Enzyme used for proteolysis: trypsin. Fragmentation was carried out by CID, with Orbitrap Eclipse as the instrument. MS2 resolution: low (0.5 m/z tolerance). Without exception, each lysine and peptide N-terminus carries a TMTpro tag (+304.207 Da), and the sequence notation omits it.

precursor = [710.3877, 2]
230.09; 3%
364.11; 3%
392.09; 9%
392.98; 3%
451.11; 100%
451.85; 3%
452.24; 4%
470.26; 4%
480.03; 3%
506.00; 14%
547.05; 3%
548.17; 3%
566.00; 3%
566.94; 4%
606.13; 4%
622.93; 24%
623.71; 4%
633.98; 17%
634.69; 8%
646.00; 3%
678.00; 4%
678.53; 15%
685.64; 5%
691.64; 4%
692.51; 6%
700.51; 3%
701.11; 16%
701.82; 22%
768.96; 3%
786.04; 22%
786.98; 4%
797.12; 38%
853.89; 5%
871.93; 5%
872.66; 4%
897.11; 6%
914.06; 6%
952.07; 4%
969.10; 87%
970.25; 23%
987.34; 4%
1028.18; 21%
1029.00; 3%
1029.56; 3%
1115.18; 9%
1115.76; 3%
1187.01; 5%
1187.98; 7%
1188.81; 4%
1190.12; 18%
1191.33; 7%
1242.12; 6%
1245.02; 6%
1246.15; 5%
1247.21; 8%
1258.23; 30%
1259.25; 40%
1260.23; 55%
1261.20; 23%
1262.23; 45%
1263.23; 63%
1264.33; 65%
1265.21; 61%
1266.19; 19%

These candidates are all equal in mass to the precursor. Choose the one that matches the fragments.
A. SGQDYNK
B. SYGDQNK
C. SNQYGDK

Option: C; peptide: SNQYGDK.

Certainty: 0.99
Peak assignments:
- b1, 392.09
- b1 isotope, 392.98
- y1, 451.11
- b2, 506.00
- y2, 566.00
- y3, 622.93
- b3, 633.98
- precursor-18(2+), 701.11
- precursor-17(2+), 701.82
- y4, 786.04
- y4 isotope, 786.98
- b4, 797.12
- y5-17, 897.11
- b6-17, 952.07
- b6, 969.10
- b6 isotope, 970.25
- y6, 1028.18
- y6 isotope, 1029.00